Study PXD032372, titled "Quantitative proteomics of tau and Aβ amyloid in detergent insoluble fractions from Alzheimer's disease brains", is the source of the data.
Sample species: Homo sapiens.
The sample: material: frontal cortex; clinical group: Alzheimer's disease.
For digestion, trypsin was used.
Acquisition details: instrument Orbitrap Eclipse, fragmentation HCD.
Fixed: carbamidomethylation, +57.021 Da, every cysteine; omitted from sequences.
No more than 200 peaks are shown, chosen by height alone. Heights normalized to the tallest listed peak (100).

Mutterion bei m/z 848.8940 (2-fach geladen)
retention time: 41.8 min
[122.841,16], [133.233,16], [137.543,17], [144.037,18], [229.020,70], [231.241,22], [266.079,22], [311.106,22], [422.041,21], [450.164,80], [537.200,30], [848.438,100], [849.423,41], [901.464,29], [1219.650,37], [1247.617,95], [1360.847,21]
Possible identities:
  RLSQSSLESATSPSCS (prob. 0.90)
Chemical formula: C66H113N21O29S; Share of listed intensity explained: 39%; Bonds covered: 4 of 15; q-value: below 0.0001; Organism: Homo sapiens; Residues the ladder does not order: R1-E8, S9-T11, P13-S14, C15-S16
Marked peaks: 266.08 [y2], 450.16 [y4], 537.20 [y5], 901.46 [b8], 1247.62 [b12]